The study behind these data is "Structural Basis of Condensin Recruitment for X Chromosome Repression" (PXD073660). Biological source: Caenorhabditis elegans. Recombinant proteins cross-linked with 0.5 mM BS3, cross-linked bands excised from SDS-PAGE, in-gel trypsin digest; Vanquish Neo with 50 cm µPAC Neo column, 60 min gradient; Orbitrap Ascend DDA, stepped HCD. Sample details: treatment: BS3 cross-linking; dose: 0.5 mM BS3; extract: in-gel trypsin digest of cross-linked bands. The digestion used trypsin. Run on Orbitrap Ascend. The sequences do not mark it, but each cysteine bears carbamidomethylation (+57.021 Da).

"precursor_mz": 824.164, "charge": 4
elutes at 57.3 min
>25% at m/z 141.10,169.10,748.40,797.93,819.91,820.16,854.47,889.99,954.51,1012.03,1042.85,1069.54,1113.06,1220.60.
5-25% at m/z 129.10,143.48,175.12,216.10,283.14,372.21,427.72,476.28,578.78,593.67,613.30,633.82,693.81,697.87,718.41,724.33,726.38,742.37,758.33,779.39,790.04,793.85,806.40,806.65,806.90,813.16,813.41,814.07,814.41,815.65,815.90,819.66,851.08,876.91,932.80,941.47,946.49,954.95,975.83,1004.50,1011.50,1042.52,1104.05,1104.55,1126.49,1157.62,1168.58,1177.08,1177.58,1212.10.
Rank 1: none found